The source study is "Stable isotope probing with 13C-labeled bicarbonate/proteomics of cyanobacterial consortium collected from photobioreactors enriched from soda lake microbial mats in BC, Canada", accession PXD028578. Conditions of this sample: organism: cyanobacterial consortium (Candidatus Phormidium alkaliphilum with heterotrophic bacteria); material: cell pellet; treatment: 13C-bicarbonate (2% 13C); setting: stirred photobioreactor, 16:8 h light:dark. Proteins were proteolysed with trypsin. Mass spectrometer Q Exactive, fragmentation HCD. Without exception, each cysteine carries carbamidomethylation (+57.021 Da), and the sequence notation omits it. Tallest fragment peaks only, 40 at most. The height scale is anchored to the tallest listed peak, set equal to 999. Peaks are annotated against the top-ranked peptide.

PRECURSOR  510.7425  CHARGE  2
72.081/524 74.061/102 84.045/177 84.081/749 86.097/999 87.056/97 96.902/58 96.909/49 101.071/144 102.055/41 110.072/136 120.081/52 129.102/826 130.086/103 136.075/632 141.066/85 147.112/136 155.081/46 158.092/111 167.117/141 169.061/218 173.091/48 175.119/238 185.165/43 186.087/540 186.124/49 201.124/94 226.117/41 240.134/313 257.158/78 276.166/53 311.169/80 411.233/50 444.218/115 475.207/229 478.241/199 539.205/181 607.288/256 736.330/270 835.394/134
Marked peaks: 186.087 [b2]; 72.081 [imm V]; 736.330 [y6]; 607.288 [y5]; 175.119 [y1]; 169.061 [b2-NH3]; 478.241 [y4]; 84.045 [imm E-H2O]; 835.394 [y7]; 158.092 [a2]; 74.061 [imm T]; 87.056 [imm N]; 257.158 [a3]; 276.166 [y2]; 102.055 [imm E]
Sequences that fit: {"ANVEEAMTR": "99%"}
Modifications: none
Mass error: -0.1 ppm
Explained intensity: 36%
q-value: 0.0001
Measured neutral mass: 1019.470 Da
Stretches of unproven order: A1-N2, A6-M7